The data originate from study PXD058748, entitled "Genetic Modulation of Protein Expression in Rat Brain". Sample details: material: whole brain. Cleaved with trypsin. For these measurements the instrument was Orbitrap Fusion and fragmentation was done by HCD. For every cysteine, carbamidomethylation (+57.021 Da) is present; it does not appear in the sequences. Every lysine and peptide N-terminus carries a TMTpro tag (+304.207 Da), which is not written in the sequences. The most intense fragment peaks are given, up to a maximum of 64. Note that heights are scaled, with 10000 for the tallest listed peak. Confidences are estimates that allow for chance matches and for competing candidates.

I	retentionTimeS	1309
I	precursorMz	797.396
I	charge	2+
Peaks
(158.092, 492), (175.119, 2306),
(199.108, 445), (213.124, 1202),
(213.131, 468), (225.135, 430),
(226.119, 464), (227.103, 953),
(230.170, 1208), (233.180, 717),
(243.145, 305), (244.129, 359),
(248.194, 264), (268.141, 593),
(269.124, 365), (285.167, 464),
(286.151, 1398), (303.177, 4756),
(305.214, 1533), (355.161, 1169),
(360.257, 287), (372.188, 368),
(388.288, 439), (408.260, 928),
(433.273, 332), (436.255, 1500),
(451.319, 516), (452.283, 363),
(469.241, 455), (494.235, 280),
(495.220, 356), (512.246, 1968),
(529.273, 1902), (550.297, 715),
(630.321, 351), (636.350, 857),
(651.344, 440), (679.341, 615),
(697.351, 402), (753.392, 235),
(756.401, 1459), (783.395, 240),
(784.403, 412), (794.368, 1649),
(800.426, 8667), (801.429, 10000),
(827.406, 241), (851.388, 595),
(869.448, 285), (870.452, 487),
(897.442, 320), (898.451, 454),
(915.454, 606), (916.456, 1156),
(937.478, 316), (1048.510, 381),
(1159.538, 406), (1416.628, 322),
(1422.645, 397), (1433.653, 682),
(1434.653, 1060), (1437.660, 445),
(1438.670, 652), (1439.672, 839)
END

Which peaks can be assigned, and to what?
y1-NH3 (158.092), y1 (175.119), int(TP) (199.108), int(PE) (227.103), y2-H2O (285.167), y2-NH3 (286.151), y2 (303.177), intact tag (305.214), int(PEQ) (355.161), a1 (408.260), b1 (436.255), y4-NH3 (512.246), y4 (529.273), b2 (550.297), y5 (630.321), a3 (651.344), b3 (679.341), y7-NH3 (783.395), b4 (794.368), y7 (800.426), b5 (851.388), y8-H2O (897.442), y8 (915.454)

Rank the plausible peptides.
MNEDGLTPEQR, almost certain, 99%

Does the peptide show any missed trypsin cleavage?
Zero missed sites.

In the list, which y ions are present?
y1, y2, y4, y5, y7 and y8.

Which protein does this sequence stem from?
Visinin-like protein 1 (Vsnl1, P62762), residues 140 to 150.

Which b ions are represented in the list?
b1, b2, b3, b4 and b5.